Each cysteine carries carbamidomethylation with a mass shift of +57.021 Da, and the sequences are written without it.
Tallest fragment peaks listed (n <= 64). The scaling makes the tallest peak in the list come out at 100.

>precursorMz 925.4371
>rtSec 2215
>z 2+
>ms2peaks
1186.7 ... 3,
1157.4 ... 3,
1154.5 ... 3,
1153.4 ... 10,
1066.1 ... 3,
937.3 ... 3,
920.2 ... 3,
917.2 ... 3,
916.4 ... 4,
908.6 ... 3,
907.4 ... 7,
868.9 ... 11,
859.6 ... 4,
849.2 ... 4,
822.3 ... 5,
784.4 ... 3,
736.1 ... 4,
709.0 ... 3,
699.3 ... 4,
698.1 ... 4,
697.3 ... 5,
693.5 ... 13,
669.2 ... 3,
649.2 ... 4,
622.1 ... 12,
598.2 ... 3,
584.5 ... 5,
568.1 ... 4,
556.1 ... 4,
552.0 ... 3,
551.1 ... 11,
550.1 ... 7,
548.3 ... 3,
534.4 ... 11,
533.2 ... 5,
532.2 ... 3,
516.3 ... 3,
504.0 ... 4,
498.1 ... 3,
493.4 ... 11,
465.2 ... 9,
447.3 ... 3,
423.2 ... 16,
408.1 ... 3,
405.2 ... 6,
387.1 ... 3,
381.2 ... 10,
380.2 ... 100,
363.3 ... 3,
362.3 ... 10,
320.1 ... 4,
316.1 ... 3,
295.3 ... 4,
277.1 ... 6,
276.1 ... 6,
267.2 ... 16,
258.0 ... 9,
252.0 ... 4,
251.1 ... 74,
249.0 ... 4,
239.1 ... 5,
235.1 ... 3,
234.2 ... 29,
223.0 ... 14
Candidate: IHEIGFSEDEAAQFEK
Assignment confidence: 0.99
Mods: none; Precursor error: +3.6 ppm; Share of listed intensity explained: 65%; Bonds covered: 13 of 15; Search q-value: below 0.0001; Organism: Bacillus subtilis; Neutral mass: 1848.860 Da
Marked peaks: 223.0 a2, 251.1 b2, 258.0 y2-H2O, 276.1 y2, 362.3 b3-H2O, 363.3 b3-H2O isotope, 380.2 b3, 381.2 b3 isotope, 405.2 y3-H2O, 423.2 y3, 465.2 a4, 493.4 b4, 532.2 b5-H2O, 551.1 y4, 552.0 y4 isotope, 622.1 y5, 693.5 y6, 697.3 b6, 784.4 b7, 822.3 y7, 868.9 y15++, 920.2 y8-NH3, 937.3 y8, 1153.4 y10, 1154.5 y10 isotope, 1157.4 b10

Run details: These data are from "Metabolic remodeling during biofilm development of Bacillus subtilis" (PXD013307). The sample was obtained from Bacillus subtilis subsp. subtilis NCIB 3610 = ATCC 6051 = DSM 10. Enzymatic digestion was performed using trypsin. Fragmentation technique: HCD. Fragment masses are of low resolution, good to about 0.5 m/z.